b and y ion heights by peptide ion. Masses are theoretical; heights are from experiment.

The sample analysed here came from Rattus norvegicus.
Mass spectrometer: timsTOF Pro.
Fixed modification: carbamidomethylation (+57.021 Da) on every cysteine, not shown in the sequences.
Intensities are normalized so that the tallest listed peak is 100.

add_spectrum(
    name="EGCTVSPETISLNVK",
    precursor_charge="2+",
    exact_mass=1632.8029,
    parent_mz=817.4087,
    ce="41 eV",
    peak_mz=np.array([347.102, 360.224, 448.150, 473.308, 547.218, 560.340, 634.250, 774.472, 903.515, 961.393, 1000.567, 1074.477, 1087.599, 1186.668, 1287.715, 1388.636]),
    y=np.array([100, 44, 93, 89, 53, 41, 42, 44, 51, 65, 47, 22, 41, 59, 63, 39]),
    ion=["b_3", "y_3", "b_4", "y_4", "b_5", "y_5", "b_6", "y_7", "y_8", "b_9", "y_9", "b_10", "y_10", "y_11", "y_12", "b_13"]
)

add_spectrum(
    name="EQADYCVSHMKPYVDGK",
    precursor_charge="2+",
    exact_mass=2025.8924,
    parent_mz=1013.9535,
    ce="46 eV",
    peak_mz=np.array([258.108, 319.161, 418.230, 444.173, 581.293, 678.346, 806.441, 866.335, 937.481, 1074.540, 1161.572, 1221.466, 1260.641, 1349.561]),
    y=np.array([81, 35, 44, 70, 75, 88, 100, 69, 48, 70, 68, 16, 43, 68]),
    ion=["b_2", "y_3", "y_4", "b_4", "y_5", "y_6", "y_7", "b_7", "y_8", "y_9", "y_10", "b_10", "y_11", "b_11"]
)

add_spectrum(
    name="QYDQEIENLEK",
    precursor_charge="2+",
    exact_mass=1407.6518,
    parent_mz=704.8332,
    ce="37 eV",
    peak_mz=np.array([407.156, 503.282, 632.325, 664.257, 745.409, 874.452, 906.384, 1002.510, 1117.537, 1133.511, 1280.600]),
    y=np.array([95, 8, 44, 30, 100, 61, 51, 65, 70, 18, 54]),
    ion=["b_3", "y_4", "y_5", "b_5", "y_6", "y_7", "b_7", "y_8", "y_9", "b_9", "y_10"]
)

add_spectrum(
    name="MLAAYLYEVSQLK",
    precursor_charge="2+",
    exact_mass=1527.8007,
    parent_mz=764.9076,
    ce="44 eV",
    peak_mz=np.array([245.132, 260.197, 316.169, 387.206, 388.255, 475.287, 550.269, 574.356, 663.353, 703.398, 826.417, 866.462, 955.459, 979.546, 1054.528, 1142.609, 1213.646, 1284.683, 1397.767]),
    y=np.array([36, 28, 70, 43, 18, 51, 15, 39, 11, 34, 11, 100, 3, 54, 3, 18, 19, 19, 5]),
    ion=["b_2", "y_2", "b_3", "b_4", "y_3", "y_4", "b_5", "y_5", "b_6", "y_6", "b_7", "y_7", "b_8", "y_8", "b_9", "y_9", "y_10", "y_11", "y_12"]
)

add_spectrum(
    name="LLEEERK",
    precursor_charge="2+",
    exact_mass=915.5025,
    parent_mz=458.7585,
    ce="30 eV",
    peak_mz=np.array([303.214, 356.218, 432.257, 561.299, 690.342, 803.426]),
    y=np.array([19, 44, 16, 35, 100, 45]),
    ion=["y_2", "b_3", "y_3", "y_4", "y_5", "y_6"]
)